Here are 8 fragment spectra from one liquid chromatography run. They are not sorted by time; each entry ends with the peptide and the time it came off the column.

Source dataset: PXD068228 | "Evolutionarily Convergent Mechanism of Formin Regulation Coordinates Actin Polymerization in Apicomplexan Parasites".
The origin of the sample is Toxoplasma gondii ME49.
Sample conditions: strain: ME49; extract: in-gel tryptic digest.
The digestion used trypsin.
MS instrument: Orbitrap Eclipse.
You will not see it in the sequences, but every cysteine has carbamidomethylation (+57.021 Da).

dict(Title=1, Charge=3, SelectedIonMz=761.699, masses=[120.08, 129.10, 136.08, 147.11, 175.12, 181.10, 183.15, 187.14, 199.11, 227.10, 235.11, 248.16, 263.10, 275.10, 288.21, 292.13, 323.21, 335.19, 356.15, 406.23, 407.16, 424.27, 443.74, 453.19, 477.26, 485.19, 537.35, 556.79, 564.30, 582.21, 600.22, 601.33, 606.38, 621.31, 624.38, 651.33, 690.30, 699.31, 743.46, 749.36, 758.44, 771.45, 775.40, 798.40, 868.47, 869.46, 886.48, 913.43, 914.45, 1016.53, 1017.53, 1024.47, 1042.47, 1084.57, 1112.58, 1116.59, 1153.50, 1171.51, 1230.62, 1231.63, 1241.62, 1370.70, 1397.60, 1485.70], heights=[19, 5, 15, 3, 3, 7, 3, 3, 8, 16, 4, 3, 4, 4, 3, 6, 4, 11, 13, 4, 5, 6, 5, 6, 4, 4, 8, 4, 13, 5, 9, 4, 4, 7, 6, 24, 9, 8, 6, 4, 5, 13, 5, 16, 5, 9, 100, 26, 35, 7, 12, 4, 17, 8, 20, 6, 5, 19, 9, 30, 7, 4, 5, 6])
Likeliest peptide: RPGLLSFDPEEEDFSSAASTK [0.99]
Fragment assignments: 147.11 is y1 | 248.16 is y2 | 335.19 is y3 | 406.23 is y4 | 477.26 is y5 | 564.30 is y6 | 651.33 is y7 | 798.40 is y8 | 913.43 is y9 | 1042.47 is y10 | 1171.51 is y11 | 1397.60 is y13 | 699.31 is y13^2 | 424.27 is b4 | 537.35 is b5 | 624.38 is b6 | 771.45 is b7 | 886.48 is b8 | 443.74 is b8^2 | 1112.58 is b10 | 556.79 is b10^2 | 1241.62 is b11 | 621.31 is b11^2 | 1485.70 is b13 | 129.10 is y1-H2O | 1024.47 is y10-H2O | 1153.50 is y11-H2O | 690.30 is y13-H2O^2 | 606.38 is b6-H2O | 868.47 is b8-H2O | 869.46 is b8-NH3 | 743.46 is a7 | 199.11 is int. PE-CO | 227.10 is int. PE | 235.11 is int. SF | 263.10 is int. FD | 356.15 is int. PEE | 485.19 is int. PEEE | 600.22 is int. PEEED | 120.08 is imm F
Probably co-isolated: YQDVEEVEEIIR (2+, m/z 761.38): 175.12 is y1 | 288.21 is y2 | 292.13 is b2 | 407.16 is b3 | 758.44 is y6 | 1016.53 is y8 | 1230.62 is y10
RT: 78.8 min

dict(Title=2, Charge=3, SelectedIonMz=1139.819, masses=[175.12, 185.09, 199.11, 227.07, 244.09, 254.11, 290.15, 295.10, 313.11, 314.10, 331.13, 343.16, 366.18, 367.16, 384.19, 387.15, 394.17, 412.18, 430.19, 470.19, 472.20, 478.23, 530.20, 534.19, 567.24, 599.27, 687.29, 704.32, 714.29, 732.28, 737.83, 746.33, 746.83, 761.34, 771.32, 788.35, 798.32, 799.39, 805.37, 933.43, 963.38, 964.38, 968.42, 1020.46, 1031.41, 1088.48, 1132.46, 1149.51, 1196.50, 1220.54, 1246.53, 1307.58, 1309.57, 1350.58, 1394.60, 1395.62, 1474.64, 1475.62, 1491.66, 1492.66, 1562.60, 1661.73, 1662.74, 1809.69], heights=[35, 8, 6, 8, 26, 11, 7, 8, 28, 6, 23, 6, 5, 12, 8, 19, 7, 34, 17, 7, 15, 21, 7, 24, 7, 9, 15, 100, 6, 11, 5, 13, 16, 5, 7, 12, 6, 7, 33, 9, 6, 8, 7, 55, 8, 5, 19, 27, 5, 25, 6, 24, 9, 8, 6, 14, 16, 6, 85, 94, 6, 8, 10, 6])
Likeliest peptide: QDSVPSSDM[+15.9949]PTSTETLSM[+15.9949]PSSAESQTPESTDR [0.99]
Fragment assignments: 175.12 is y1 | 290.15 is y2 | 478.23 is y4 | 704.32 is y6 | 805.37 is y7 | 933.43 is y8 | 1020.46 is y9 | 1149.51 is y10 | 1220.54 is y11 | 1307.58 is y12 | 1394.60 is y13 | 1491.66 is y14 | 746.33 is y14^2 | 244.09 is b2 | 331.13 is b3 | 430.19 is b4 | 963.38 is b9 | 687.29 is y6-NH3 | 788.35 is y7-NH3 | 1132.46 is y10-NH3 | 1474.64 is y14-NH3 | 1661.73 is y16-CH4SO | 1350.58 is y25-NH3^2 | 227.07 is b2-NH3 | 313.11 is b3-H2O | 314.10 is b3-NH3 | 412.18 is b4-H2O | 798.32 is b8-H2O | 185.09 is int. PS | 199.11 is int. PT | 343.16 is int. PSSA | 387.15 is int. PSSD | 472.20 is int. PSSAE | 534.19 is int. PSSDM[+15.9949] | 746.83 is y14^2 isotope | 1492.66 is y14 isotope | 1662.74 is y16-CH4SO isotope
RT: 51.1 min

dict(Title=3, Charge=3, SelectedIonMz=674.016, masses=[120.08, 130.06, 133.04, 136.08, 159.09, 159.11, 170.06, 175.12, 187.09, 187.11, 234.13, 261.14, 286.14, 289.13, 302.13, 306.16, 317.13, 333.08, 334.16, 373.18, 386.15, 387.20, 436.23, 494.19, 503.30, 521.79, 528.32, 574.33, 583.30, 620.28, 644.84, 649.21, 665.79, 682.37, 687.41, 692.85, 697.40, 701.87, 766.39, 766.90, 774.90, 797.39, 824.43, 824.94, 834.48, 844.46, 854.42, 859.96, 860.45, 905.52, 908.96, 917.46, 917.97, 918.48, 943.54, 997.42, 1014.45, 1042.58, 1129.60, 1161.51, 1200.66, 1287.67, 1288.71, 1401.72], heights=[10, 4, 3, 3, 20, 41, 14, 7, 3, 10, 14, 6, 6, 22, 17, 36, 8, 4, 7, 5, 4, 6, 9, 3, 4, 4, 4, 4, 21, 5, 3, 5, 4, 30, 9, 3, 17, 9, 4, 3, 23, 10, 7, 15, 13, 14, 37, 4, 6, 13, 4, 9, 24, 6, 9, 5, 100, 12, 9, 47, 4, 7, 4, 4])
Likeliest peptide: SVDAVFNSASHAFLASQLR [0.99]
Fragment assignments: 175.12 is y1 | 503.30 is y4 | 574.33 is y5 | 687.41 is y6 | 834.48 is y7 | 905.52 is y8 | 1042.58 is y9 | 521.79 is y9^2 | 1129.60 is y10 | 1200.66 is y11 | 1287.67 is y12 | 1401.72 is y13 | 774.90 is y14^2 | 824.43 is y15^2 | 859.96 is y16^2 | 917.46 is y17^2 | 187.11 is b2 | 302.13 is b3 | 373.18 is b4 | 692.85 is y13-NH3^2 | 766.39 is y14-NH3^2 | 908.96 is y17-NH3^2 | 159.11 is a2 | 286.14 is int. VDA | 120.08 is imm F | 860.45 is y16^2 isotope
Probably co-isolated: WFCGDVFFNR (2+, m/z 674.30): 334.16 is b2 | 436.23 is y3 | 494.19 is b3 | 583.30 is y4 | 682.37 is y5 | 797.39 is y6 | 854.42 is y7 | 1014.45 is y8 | 1161.51 is y9
RT: 86.6 min

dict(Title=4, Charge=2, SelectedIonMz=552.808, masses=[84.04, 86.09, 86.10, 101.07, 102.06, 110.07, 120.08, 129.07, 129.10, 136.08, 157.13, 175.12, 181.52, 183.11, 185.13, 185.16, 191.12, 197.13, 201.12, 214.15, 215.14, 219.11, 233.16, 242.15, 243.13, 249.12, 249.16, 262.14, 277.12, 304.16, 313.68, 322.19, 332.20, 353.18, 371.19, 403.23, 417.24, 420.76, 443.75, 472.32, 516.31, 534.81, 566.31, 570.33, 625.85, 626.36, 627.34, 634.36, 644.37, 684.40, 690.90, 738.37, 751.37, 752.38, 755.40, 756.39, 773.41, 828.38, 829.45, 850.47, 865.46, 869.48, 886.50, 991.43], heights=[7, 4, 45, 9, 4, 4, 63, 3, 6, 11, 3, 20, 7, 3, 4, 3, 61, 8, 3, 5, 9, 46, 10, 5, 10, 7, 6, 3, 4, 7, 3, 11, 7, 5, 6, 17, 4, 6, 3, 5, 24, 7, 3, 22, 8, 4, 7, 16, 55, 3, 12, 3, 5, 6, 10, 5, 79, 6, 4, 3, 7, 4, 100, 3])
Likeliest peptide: AFLEQLVER [0.99]
Fragment assignments: 175.12 is y1 | 304.16 is y2 | 403.23 is y3 | 516.31 is y4 | 644.37 is y5 | 773.41 is y6 | 886.50 is y7 | 443.75 is y7^2 | 219.11 is b2 | 332.20 is b3 | 626.36 is y5-H2O | 627.34 is y5-NH3 | 313.68 is y5-H2O^2 | 755.40 is y6-H2O | 756.39 is y6-NH3 | 869.48 is y7-NH3 | 191.12 is a2 | 214.15 is int. QL-CO | 215.14 is int. LE-CO | 242.15 is int. QL | 243.13 is int. LE | 353.18 is int. LEQ-H2O | 371.19 is int. LEQ | 84.04 is imm E-H2O | 86.10 is imm L/I | 101.07 is imm Q | 102.06 is imm E | 120.08 is imm F
RT: 73.7 min

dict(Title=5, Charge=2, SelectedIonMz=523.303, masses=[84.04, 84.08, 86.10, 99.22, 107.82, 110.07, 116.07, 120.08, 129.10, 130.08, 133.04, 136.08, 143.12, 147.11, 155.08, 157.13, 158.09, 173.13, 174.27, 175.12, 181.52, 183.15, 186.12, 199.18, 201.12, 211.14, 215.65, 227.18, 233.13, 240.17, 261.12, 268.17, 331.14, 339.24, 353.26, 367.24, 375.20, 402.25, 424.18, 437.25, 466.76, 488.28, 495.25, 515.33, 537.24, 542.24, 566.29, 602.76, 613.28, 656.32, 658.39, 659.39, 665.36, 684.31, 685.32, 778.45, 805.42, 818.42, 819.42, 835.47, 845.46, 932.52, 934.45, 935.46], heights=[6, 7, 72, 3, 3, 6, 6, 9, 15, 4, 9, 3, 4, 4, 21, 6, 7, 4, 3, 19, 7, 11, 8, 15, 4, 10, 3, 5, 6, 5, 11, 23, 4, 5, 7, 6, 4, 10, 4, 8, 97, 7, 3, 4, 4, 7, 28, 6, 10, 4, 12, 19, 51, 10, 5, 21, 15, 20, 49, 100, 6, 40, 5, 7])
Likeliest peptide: LPGIVEYVR [0.90]
Fragment assignments: 175.12 is y1 | 437.25 is y3 | 566.29 is y4 | 665.36 is y5 | 778.45 is y6 | 835.47 is y7 | 932.52 is y8 | 466.76 is y8^2 | 211.14 is b2 | 268.17 is b3 | 158.09 is y1-NH3 | 183.15 is a2 | 240.17 is a3 | 155.08 is int. PG | 84.04 is imm E-H2O | 86.10 is imm L/I | 136.08 is imm Y
RT: 67.4 min

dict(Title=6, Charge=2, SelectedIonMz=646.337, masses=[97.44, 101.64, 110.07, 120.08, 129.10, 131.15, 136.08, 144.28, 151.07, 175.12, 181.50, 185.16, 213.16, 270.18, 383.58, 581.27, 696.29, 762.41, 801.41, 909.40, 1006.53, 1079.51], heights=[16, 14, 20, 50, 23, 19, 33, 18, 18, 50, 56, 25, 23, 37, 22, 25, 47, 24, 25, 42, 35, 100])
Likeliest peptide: VLGLNVDGSFDR [0.99]
Fragment assignments: 175.12 is y1 | 581.27 is y5 | 696.29 is y6 | 909.40 is y8 | 1079.51 is y10 | 213.16 is b2 | 270.18 is b3 | 185.16 is a2 | 120.08 is imm F
RT: 74.1 min

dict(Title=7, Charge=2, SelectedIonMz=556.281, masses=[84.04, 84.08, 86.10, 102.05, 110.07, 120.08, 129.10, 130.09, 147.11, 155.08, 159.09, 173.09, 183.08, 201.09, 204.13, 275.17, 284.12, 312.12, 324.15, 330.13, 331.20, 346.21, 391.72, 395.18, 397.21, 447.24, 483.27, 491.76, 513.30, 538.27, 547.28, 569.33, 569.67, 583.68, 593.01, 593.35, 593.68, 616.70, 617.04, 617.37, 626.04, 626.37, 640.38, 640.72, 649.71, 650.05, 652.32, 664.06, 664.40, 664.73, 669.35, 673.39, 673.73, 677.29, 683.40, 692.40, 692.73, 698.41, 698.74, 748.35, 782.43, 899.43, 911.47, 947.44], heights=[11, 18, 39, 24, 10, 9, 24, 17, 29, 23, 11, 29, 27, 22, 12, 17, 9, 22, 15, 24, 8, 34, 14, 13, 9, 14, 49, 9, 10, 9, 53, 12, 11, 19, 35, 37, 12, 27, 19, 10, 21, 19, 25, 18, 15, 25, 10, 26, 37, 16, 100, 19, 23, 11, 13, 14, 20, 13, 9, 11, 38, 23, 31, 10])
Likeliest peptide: EAEIWHAQK [0.99]
Fragment assignments: 147.11 is y1 | 275.17 is y2 | 346.21 is y3 | 483.27 is y4 | 669.35 is y5 | 782.43 is y6 | 391.72 is y6^2 | 911.47 is y7 | 491.76 is y8^2 | 201.09 is b2 | 330.13 is b3 | 129.10 is y1-H2O | 130.09 is y1-NH3 | 652.32 is y5-NH3 | 447.24 is y7-H2O^2 | 183.08 is b2-H2O | 312.12 is b3-H2O | 748.35 is b6-H2O | 947.44 is b8-H2O | 102.05 is a1 | 173.09 is a2 | 547.28 is p-H2O^2 | 324.15 is int. WH | 395.18 is int. WHA | 84.04 is imm E-H2O | 84.08 is imm K-NH3 | 86.10 is imm L/I | 110.07 is imm H | 159.09 is imm W
RT: 19.1 min

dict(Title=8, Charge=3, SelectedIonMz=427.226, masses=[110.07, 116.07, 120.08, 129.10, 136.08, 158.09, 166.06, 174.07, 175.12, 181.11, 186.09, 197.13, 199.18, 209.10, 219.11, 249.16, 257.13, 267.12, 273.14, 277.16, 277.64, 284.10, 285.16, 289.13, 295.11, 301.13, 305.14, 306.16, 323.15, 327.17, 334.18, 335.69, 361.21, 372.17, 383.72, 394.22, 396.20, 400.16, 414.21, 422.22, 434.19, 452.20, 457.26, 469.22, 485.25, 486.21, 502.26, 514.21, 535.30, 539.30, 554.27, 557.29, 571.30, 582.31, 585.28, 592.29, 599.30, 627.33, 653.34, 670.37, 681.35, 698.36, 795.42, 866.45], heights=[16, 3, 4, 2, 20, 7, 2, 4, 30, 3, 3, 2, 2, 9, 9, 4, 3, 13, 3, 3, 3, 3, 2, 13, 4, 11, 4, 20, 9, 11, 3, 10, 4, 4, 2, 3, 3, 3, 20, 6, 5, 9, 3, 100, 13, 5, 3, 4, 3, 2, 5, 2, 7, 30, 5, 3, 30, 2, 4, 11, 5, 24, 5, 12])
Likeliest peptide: LYHANVLYMR [0.99]
Fragment assignments: 175.12 is y1 | 306.16 is y2 | 469.22 is y3 | 582.31 is y4 | 795.42 is y6 | 866.45 is y7 | 502.26 is y8^2 | 277.16 is b2 | 414.21 is b3 | 485.25 is b4 | 599.30 is b5 | 698.36 is b6 | 158.09 is y1-NH3 | 289.13 is y2-NH3 | 452.20 is y3-NH3 | 396.20 is b3-H2O | 249.16 is a2 | 457.26 is a4 | 571.30 is a5 | 670.37 is a6 | 181.11 is int. HA-CO | 186.09 is int. AN | 209.10 is int. HA | 267.12 is int. YM-CO | 273.14 is int. YH-CO | 285.16 is int. ANV | 295.11 is int. YM | 301.13 is int. YH | 323.15 is int. HAN | 372.17 is int. YHA | 422.22 is int. HANV | 486.21 is int. YHAN | 110.07 is imm H | 136.08 is imm Y
RT: 46.2 min